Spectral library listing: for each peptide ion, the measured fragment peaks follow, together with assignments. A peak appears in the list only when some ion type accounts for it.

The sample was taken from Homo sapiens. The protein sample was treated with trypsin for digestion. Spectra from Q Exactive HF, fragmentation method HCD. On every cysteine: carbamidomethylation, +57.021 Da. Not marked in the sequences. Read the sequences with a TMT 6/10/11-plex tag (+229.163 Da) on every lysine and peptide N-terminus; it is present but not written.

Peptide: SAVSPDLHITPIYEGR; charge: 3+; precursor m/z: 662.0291
110.072, 100 immonium H
136.076, 7 immonium Y
158.092, 5 y1-NH3+
175.119, 10 y1+
183.149, 8 int(PI-CO)
211.144, 7 int(PI)
213.087, 7 int(PD)
215.114, 4 y2-NH3+
223.155, 11 int(LH-CO)
230.170, 32 intact tag
232.140, 16 y2+
251.150, 16 int(LH)
293.113, 4 int(YE)
317.202, 7 b1+
360.244, 4 a2+
374.208, 4 int(PIY)
388.239, 18 b2+
459.313, 6 a3+
487.308, 25 b3+
507.220, 3 y4-NH3+
518.785, 4 b8++
524.247, 4 y4+
556.330, 4 b4-H2O+
574.340, 25 b4+
734.383, 24 y6+
786.419, 74 b6+
835.431, 18 y7+
871.509, 6 a7+
899.504, 26 b7+
948.515, 18 y8+
P(correct): 0.99